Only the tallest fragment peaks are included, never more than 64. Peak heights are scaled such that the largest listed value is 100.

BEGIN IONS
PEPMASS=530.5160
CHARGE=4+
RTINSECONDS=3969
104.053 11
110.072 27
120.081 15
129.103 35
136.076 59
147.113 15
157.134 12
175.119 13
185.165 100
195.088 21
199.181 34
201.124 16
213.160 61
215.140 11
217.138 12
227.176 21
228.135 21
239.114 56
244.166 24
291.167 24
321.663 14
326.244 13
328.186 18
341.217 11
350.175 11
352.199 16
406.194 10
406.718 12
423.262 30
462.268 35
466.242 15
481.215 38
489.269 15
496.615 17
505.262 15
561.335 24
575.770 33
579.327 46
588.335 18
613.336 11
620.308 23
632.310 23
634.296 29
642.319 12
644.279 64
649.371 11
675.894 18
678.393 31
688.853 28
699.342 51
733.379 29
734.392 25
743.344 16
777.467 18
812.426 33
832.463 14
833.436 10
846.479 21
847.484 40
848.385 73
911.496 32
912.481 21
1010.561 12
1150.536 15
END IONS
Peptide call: HATGNYVIIMDADLSHHPK (confidence 90%)
Modifications: none | Theoretical neutral mass: 2118.0317 Da | Precursor error: +1.5 ppm | Intensity explained: 25% | Source protein: Dolichol-phosphate mannosyltransferase subunit 1 (Dpm1, O70152) | Taxon: Mus musculus
Interpreted peaks: y1 +K at 147.113, y2 +P at 244.166, y10 at 1150.536, y10(2+) at 575.770, y11(2+) +I at 632.310, y12(2+) +I at 688.853, b5 at 481.215, b6 +Y at 644.279, b7 +V at 743.344, y1-H2O at 129.103, internal-VII at 326.244, immonium M at 104.053, immonium H at 110.072, immonium Y at 136.076

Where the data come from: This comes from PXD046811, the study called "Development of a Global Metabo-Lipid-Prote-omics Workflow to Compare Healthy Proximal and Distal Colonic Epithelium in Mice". In terms of species, the sample is from Mus musculus. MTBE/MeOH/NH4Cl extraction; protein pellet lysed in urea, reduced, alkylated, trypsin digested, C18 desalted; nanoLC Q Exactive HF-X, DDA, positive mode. Proteins were subjected to digestion with trypsin. Spectra were acquired by HCD fragmentation; the instrument was Q Exactive HF-X.